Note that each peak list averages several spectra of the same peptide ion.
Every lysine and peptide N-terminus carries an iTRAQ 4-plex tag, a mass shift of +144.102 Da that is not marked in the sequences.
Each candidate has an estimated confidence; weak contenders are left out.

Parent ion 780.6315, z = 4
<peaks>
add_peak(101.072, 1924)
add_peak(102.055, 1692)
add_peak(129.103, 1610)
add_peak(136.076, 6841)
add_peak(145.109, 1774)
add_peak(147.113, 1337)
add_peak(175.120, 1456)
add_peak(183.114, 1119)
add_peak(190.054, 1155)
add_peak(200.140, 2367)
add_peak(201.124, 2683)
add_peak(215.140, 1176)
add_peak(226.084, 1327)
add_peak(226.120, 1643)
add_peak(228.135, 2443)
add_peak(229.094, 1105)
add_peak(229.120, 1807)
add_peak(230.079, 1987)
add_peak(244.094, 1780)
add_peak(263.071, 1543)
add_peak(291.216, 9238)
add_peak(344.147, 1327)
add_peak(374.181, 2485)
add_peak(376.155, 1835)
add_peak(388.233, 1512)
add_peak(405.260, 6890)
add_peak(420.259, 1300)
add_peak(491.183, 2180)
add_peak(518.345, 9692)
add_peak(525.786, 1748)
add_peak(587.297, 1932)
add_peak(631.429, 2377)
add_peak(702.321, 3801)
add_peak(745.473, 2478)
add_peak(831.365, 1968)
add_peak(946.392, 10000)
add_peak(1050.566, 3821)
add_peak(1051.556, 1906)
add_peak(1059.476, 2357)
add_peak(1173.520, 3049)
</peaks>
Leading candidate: NDVNDEDINIM(+15.99)DLDIQDNQNILNK, probability 99%
Modifications: oxidation on M11; Formula: C123[13C]6H211N35[15N]2O50S; Share of listed intensity explained: 75%; Backbone bonds with an ion: 12 of 23; Order not shown by the fragments: N1-D2, V3-N4, I10-Q19
Labelled peaks: y1 at 291.216 | y2 at 405.260 | y3 at 518.345 | y4 at 631.429 | y5 at 745.473 | b2 at 374.181 | b4 at 587.297 | b5 at 702.321 | b6 at 831.365 | b7 at 946.392 | b8 at 1059.476 | b9 at 1173.520 | y2-NH3 at 388.233 | int. IN-CO at 200.140 | int. DI-CO at 201.124 | int. IN at 228.135 | int. DI at 229.120 | int. ND at 230.079 | int. QD at 244.094 | int. M(+15.99)D at 263.071 | int. DLD at 344.147 | int. IM(+15.99)D at 376.155 | int. M(+15.99)DLD at 491.183 | imm. Q at 101.072 | imm. E at 102.055 | cleaved tag at 145.109

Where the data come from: The specimen is from Plasmodium falciparum. Fragmentation method: HCD.